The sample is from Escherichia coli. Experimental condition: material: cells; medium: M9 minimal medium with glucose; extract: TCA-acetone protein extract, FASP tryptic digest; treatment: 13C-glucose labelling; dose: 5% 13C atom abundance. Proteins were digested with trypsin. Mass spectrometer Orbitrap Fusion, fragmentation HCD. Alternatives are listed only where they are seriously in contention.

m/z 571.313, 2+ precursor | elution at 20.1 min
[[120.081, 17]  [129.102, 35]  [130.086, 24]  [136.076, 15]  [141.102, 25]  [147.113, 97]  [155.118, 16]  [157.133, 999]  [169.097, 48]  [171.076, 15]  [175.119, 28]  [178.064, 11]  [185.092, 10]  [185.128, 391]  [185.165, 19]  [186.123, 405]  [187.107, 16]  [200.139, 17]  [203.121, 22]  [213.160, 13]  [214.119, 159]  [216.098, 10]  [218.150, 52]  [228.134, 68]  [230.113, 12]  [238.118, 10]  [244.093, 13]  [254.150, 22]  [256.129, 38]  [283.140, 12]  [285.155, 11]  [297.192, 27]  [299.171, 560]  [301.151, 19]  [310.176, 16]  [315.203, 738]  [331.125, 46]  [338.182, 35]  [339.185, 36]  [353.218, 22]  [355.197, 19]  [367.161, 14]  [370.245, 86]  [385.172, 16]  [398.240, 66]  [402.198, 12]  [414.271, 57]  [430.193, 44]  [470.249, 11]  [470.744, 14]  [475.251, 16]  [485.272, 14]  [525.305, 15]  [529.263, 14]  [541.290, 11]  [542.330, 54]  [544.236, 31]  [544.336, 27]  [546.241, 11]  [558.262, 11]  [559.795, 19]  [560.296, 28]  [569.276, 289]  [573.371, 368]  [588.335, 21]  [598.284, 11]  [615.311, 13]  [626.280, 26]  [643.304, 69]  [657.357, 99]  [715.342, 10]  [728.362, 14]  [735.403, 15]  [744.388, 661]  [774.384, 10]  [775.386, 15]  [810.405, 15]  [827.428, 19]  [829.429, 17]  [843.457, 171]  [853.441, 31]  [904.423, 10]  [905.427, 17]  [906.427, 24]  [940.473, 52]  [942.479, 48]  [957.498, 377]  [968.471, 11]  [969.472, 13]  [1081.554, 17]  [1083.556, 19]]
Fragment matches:
mz,ion
147.113,y(1)
218.150,y(2)
315.203,y(3)
414.271,y(4)
542.330,y(5)
657.357,y(6)
744.388,y(7)
843.457,y(8)
957.498,y(9)
185.128,b(2)
299.171,b(3)
398.240,b(4)
485.272,b(5)
728.362,b(7)
827.428,b(8)
129.102,y(1)-H2O
130.086,y(1)-NH3
200.139,y(2)-H2O
297.192,y(3)-H2O
525.305,y(5)-NH3
940.473,y(9)-NH3
470.249,y(9)-H2O 2+
470.744,y(9)-NH3 2+
810.405,b(8)-NH3
157.133,a(2)
370.245,a(4)
141.102,int(PA-CO)
169.097,int(PA)
186.123,int(NV-CO)
187.107,int(VS)
214.119,int(NV)
216.098,int(DQ-CO)
228.134,int(IN)
244.093,int(DQ)
283.140,int(NVS-H2O)
301.151,int(NVS)
331.125,int(SDQ)
430.193,int(VSDQ)
Leading candidate: AINVSDQVPAK [secure]
Formula: C49H84N14O17 | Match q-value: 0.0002 | Precursor neutral mass: 1140.611 Da | Residues whose order the peaks leave open: A1-I2